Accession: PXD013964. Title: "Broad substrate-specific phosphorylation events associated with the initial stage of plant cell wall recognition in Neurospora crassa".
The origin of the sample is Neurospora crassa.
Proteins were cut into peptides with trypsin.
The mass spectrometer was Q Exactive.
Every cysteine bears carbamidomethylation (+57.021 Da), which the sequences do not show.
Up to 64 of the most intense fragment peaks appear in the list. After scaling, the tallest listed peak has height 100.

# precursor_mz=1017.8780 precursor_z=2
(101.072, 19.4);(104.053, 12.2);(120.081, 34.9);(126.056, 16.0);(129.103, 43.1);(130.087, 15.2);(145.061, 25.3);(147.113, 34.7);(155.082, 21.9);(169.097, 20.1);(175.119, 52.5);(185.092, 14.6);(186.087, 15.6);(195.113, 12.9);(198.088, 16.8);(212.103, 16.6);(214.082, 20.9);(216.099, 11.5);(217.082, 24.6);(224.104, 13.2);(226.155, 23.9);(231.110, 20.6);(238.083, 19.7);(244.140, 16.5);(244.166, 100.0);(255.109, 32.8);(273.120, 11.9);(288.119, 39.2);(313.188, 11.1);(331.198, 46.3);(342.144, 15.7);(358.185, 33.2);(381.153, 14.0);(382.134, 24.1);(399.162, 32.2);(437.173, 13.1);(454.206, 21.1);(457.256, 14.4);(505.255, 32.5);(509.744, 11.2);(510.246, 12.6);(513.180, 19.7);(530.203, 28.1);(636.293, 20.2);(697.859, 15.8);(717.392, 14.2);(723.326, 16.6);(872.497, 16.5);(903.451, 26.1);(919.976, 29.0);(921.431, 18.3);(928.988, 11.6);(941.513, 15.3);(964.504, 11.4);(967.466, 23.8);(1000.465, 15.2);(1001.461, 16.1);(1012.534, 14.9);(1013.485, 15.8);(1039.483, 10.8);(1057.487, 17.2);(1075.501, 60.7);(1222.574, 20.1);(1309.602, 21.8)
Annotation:
- y(10)-H3PO4, 1075.50
- y(1), 175.12
- imm. F, 120.08
- y(3)-H3PO4, 358.19
- y(4)-H3PO4, 505.26
- b(5)-H3PO4, 399.16
- b(6)-H3PO4, 530.20
- b(2), 145.06
- y(12)-H3PO4, 1309.60
- b(3)-H3PO4, 214.08
- y(5)-H3PO4, 636.29
- y(11)-H3PO4, 1222.57
- imm. Q, 101.07
- y(8)-H3PO4, 921.43
- y(6)-H3PO4, 723.33
- y(2)-H3PO4, 244.14
- b(4)-H3PO4, 342.14
- y(9)-H3PO4²⁺ iso1, 510.25
- imm. M, 104.05
- y(9)-H3PO4²⁺, 509.74
Candidate: SGS(ph)QGMSFGPPTSMFNS(ph)R
ID confidence: 0.75
Other contenders: S(ph)GSQGMSFGPPTSMFNS(ph)R [0.25]
The peaks do not settle the modification site.
Source protein: MIF4G domain-containing protein (NCU07868, U9WGE0); Protein's organism: Neurospora crassa